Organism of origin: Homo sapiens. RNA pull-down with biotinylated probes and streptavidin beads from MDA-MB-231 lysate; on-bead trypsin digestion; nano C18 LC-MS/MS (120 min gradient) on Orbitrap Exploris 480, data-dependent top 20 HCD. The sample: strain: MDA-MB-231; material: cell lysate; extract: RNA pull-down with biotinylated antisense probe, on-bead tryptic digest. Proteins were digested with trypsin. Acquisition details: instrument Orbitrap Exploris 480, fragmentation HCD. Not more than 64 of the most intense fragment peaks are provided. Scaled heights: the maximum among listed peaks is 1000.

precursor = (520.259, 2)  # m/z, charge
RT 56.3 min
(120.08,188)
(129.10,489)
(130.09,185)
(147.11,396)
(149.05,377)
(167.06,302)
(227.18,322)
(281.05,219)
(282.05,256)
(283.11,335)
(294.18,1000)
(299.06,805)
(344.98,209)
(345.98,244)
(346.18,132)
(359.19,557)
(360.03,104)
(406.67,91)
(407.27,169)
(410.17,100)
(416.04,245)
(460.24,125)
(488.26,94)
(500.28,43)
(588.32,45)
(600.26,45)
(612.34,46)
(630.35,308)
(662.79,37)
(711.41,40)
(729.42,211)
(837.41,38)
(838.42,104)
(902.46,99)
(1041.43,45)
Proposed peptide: M[Oxidation]YVGLTPDK (confidence 99%)
Modifications: oxidation on M1
Elemental formula: C46H74N10O15S
Monoisotopic mass: 1038.5056 Da
Matched intensity: 38%
Cleavages seen: 5 of 8
Protein match: DNA topoisomerase 3-alpha (TOP3A, Q13472)
Protein positions: 549-557
Organism: Homo sapiens
Measured neutral mass: 1038.503 Da
Residues whose order the peaks leave open: M1-Y2, G4-L5, P7-D8
Peak identities: y3 at 359.19 | y1-H2O at 129.10 | y1 at 147.11 | a2 at 283.11 | y6 at 630.35 | y7 at 729.42 | y1-NH3 at 130.09 | b3-CH4SO at 346.18 | y4 at 460.24 | b3 at 410.17 | parent-CH4SO^2 at 488.26 | y6-H2O at 612.34 | y7-H2O at 711.41